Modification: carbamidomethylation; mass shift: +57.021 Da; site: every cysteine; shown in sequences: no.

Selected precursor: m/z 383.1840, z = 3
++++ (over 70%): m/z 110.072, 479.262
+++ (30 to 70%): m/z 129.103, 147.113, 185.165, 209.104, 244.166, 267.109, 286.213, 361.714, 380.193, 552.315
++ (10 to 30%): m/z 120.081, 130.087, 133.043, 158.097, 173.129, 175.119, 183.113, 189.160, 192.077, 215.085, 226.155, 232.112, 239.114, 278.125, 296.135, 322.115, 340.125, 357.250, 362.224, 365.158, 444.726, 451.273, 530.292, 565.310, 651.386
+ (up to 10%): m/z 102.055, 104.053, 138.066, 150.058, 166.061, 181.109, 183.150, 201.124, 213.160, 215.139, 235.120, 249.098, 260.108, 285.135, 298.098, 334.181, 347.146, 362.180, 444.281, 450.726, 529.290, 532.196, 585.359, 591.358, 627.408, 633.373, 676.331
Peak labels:
ion	m/z
immonium H	110.072
immonium F	120.081
y1-H2O	129.103
y1-NH3	130.087
a1	133.043
y1	147.113
a2	232.112
b2	260.108
y3	357.250
y4	444.281
y7 2+	444.726
y5	591.358
Call: CVCHFSPLK 55%; CVCHFSPIK 20%

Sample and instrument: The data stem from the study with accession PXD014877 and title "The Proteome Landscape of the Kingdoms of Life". Experimental condition: organism: Gallus gallus; fraction: high-pH fraction 7. The proteins were cleaved with trypsin. Spectra from Q Exactive, fragmentation method HCD.